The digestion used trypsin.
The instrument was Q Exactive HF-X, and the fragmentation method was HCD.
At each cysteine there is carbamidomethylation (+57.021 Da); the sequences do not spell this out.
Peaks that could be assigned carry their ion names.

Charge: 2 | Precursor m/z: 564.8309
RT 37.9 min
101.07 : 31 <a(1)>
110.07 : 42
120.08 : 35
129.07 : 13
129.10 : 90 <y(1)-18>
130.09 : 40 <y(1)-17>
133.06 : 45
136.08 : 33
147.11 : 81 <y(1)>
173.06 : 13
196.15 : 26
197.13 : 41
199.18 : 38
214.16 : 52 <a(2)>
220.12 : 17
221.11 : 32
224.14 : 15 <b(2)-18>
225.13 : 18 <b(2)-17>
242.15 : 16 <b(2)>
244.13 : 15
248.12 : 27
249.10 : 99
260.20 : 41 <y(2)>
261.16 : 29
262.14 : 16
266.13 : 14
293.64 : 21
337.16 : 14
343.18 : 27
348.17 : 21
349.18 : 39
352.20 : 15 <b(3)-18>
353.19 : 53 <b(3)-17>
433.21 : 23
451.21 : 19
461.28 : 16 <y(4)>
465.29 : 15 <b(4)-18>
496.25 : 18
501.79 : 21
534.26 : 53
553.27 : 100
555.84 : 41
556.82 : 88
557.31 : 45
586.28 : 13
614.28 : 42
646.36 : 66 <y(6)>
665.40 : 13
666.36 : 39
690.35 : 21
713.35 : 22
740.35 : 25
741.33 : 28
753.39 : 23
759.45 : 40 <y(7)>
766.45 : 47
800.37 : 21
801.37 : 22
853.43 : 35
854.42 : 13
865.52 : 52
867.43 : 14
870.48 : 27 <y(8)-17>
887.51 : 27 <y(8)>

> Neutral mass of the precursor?
Mass (neutral) 1127.647 Da, computed as (m/z − 1.00728) × 2.

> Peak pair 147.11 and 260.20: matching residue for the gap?
Subtraction gives 113.09, which matches the residue mass of leucine or isoleucine (L/I) (113.08).

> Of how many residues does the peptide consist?
It has 10 residues.

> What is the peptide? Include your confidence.
QIQLGQSNLK
Certainty: 0.99
Lower-ranked matches: -

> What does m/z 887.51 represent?
m/z 887.51 is due to y(8), that is, the last 8 residues (QLGQSNLK), charge 1+.

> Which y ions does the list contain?
y1, y2, y4, y6, y7 and y8.